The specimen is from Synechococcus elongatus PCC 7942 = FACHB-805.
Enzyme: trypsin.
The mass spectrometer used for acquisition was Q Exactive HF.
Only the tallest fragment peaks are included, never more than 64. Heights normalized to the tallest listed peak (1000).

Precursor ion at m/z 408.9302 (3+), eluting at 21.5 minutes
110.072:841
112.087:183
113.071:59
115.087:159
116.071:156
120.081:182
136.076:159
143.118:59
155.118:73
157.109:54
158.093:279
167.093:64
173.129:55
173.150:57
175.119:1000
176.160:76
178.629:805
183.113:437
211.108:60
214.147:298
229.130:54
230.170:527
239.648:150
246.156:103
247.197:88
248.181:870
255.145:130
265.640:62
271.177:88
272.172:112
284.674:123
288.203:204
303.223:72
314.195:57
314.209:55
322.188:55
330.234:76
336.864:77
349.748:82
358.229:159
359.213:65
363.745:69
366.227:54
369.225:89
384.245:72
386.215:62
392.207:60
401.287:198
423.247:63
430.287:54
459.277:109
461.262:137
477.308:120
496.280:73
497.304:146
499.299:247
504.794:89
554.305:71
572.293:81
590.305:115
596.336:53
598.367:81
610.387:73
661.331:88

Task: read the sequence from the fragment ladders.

Precursor: m/z 408.9302; charge: 3+; neutral mass: 1223.769 Da.

y series, C-terminal end first, starting from the mass of water plus a proton (19.018):
y1 175.119: +156.101 = R
y2 272.172: +97.053 = P
y3 386.215: +114.043 = N
y4 499.299: +113.084 = L/I
y5 598.367: +99.068 = V
Subtract the last y ion from the whole peptide (MH+): 626.41 = a gap of unknown composition

These steps get as far as (626.41 Da)VLNPR, leaving the gaps open. Any L could be I.

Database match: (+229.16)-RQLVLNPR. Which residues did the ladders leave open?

626.41 = (+229.16)-RQL (calculated 626.407)
Its calculated mass is 1223.767 Da, and the precursor gives 1223.769.

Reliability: 0.99
Interpreted peaks: y1 at 175.119; intact tag at 230.170; y1-NH3 at 158.093; y4 at 499.299; R-NH3 immonium at 112.087; b2-NH3 at 497.304; y2-NH3 at 255.145; b6²⁺ at 477.308; y2 at 272.172; y5 at 598.367; b3-NH3 at 610.387; b4²⁺ at 363.745; y3 at 386.215; b3²⁺ at 314.209; y1-H2O at 157.109